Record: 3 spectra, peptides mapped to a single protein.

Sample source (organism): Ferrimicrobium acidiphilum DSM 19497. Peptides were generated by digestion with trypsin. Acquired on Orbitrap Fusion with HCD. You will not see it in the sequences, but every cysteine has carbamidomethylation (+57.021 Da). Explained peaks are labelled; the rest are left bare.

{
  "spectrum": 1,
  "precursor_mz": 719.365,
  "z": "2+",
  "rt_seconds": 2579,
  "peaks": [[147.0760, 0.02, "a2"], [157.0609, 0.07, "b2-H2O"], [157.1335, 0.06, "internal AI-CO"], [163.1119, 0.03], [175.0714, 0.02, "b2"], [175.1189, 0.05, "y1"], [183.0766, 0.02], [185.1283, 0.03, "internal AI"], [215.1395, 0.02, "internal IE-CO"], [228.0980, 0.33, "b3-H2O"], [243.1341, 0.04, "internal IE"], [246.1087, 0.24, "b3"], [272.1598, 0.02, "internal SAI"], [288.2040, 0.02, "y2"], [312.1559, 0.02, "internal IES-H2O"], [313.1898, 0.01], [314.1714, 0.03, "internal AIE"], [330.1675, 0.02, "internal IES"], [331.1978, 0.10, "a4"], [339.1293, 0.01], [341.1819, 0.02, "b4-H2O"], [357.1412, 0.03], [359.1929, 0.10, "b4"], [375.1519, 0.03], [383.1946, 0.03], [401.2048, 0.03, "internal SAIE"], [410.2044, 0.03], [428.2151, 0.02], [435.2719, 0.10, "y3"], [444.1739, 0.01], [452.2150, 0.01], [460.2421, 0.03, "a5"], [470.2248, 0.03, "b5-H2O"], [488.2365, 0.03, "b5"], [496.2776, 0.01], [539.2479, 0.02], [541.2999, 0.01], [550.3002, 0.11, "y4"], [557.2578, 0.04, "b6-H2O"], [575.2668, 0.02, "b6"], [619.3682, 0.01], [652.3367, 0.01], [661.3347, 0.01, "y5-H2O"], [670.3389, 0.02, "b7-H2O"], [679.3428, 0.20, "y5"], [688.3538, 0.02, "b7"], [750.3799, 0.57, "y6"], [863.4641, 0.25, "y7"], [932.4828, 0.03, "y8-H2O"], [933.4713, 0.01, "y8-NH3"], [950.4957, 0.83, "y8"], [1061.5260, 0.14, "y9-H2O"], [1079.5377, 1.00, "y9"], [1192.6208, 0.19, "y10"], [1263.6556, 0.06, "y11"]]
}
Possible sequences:
1) SSAIESLAQ(deam)DFIR	almost certain, 99%

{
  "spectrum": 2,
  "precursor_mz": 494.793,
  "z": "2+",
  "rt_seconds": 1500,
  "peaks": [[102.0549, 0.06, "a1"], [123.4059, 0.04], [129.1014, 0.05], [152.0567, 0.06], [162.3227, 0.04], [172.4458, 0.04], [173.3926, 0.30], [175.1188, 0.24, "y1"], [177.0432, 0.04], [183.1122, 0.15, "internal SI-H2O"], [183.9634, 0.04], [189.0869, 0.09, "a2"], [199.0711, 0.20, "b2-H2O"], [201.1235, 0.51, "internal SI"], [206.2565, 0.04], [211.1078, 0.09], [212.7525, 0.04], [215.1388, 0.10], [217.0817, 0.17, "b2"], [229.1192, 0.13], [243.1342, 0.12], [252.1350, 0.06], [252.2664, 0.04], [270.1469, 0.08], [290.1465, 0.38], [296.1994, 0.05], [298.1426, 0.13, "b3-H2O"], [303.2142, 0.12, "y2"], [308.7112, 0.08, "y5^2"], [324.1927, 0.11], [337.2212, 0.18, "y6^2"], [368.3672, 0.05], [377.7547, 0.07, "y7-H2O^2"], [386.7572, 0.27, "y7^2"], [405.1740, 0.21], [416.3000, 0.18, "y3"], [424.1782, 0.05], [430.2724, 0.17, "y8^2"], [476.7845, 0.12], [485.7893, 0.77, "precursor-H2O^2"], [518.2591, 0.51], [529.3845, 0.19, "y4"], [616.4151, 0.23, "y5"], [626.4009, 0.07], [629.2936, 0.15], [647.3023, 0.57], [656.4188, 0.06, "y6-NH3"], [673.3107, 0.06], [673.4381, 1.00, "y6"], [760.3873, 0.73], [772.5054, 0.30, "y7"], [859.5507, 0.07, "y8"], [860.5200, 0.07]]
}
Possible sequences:
1) ESVGSILKR	almost certain, 99%

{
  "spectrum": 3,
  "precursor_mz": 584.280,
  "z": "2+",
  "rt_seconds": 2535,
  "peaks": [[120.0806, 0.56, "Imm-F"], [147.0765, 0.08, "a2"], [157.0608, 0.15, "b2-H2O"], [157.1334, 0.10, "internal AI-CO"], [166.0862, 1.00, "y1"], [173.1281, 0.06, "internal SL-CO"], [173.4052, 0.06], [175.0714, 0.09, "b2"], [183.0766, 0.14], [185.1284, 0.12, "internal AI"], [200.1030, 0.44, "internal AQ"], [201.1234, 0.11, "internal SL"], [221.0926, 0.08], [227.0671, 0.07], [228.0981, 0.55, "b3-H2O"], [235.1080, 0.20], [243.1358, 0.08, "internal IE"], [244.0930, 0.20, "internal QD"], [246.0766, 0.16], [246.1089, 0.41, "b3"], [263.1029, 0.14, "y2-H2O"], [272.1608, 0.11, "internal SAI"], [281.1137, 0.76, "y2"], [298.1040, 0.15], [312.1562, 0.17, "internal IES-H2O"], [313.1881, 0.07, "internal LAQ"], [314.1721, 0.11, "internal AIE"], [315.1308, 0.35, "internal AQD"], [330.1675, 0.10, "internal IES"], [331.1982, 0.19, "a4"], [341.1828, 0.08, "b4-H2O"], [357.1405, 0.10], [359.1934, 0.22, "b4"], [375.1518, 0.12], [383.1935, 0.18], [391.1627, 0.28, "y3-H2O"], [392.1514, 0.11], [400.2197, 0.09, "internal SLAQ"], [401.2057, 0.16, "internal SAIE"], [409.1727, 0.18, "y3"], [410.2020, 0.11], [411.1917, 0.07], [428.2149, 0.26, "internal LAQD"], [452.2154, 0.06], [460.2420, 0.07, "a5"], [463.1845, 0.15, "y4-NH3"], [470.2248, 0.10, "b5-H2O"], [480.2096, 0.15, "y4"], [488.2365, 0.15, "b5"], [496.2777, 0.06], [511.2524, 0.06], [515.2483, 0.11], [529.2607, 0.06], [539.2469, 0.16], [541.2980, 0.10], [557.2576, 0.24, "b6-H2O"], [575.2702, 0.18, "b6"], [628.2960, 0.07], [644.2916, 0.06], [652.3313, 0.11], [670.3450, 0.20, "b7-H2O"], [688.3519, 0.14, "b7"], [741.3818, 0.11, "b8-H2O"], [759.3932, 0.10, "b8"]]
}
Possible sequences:
1) SSAIESLAQDF	almost certain, 99%

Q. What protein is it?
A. Glutathione transport system permease protein GsiC (gsiC1, A0A0D8FXV7).

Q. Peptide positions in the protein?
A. ESVGSILKR (85-93), SSAIESLAQDF (203-213), SSAIESLAQDFIR (203-215).

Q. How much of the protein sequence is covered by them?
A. A total of 22 of 314 residues (7%).